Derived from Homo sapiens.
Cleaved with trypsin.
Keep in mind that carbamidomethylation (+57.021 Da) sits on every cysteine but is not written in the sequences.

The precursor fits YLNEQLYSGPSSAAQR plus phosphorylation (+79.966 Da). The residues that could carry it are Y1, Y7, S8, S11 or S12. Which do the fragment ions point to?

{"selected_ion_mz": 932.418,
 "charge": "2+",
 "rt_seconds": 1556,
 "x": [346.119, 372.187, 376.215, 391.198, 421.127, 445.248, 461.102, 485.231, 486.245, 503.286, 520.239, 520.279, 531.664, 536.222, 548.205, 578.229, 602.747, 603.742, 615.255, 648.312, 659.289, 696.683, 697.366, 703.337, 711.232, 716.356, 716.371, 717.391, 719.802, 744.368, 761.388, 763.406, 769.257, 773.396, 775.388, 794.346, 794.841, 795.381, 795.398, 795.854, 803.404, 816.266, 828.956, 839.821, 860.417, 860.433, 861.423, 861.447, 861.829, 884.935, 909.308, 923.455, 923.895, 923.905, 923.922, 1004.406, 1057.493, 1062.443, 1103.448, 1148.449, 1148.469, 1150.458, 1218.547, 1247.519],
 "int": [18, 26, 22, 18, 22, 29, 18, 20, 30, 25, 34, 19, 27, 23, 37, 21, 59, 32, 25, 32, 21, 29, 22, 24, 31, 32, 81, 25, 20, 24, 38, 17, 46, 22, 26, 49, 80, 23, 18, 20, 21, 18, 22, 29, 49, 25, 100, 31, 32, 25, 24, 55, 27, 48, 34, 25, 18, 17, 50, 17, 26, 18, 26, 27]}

ion(s): y9 at 860.417 and b7 at 1004.406 | fits: Y7 | does not fit: S8. The ion evidence from y7 at 716.371, y9 at 860.417 and b9 at 1148.469 matches a modified Y7 and not a modification on S11. Y7 accounts for y7 at 716.371, y9 at 860.417 and b9 at 1148.469, which S12 cannot do. Site assignment: Y7 (YLNEQLY[+79.9663]SGPSSAAQR).

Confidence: 99%
Fragment matches:
* 445.248 = y4
* 716.371 = y7
* 773.396 = y8
* 860.417 = y9
* 1103.448 = y10
* 794.346 = y14^2
* 391.198 = b3
* 520.239 = b4
* 648.312 = b5
* 761.388 = b6
* 1004.406 = b7
* 1148.469 = b9
* 744.368 = b6-NH3
* 923.905 = parent-NH3^2
* 794.841 = y14^2 13C